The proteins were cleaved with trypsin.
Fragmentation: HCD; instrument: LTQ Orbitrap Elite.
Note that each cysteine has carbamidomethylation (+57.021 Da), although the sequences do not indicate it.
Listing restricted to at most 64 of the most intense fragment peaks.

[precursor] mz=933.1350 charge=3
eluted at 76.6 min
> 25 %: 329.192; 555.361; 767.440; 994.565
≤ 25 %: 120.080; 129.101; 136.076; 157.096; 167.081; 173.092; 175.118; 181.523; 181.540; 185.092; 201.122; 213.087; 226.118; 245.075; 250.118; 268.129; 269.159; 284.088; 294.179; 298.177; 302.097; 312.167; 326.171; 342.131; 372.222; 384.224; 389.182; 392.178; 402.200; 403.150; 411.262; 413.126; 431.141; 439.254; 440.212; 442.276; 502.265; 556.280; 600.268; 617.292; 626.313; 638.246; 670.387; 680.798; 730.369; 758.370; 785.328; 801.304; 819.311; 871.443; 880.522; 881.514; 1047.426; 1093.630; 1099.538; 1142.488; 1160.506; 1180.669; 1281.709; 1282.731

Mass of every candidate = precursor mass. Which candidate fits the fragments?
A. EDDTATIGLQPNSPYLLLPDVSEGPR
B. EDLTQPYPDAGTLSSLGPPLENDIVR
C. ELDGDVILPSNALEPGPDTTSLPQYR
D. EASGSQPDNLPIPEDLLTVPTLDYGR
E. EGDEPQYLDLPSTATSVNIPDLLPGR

E, namely EGDEPQYLDLPSTATSVNIPDLLPGR.

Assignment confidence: confident
Annotation: 175.118 y_1 +R; 329.192 y_3 +PG; 442.276 y_4 +L; 555.361 y_5 +L; 670.387 y_6 +D; 767.440 y_7 +P; 384.224 y_7^2; 880.522 y_8 +I; 994.565 y_9 +N; 1093.630 y_10 +V; 1180.669 y_11 +S; 1281.709 y_12 +T; 302.097 b_3 +EGD; 431.141 b_4 +E; 819.311 b_7 +PQY; 1047.426 b_9 +LD; 1160.506 b_10 +L; 312.167 y_3-NH3; 284.088 b_3-H2O; 413.126 b_4-H2O; 638.246 b_6-H2O; 801.304 b_7-H2O; 1142.488 b_10-H2O; 157.096 internal-PS-CO; 167.081 internal-PS-H2O; 173.092 internal-TA; 185.092 internal-PS; 213.087 internal-PD; 226.118 internal-PQ; 245.075 internal-DE; 298.177 internal-LPS; 326.171 internal-DLP; 342.131 internal-DEP; 389.182 internal-PQY; 392.178 internal-YLD; 402.200 internal-TSVN; 439.254 internal-LDLP; 440.212 internal-NIPD; 502.265 internal-PQYL; 617.292 internal-PQYLD; 136.076 imm. Y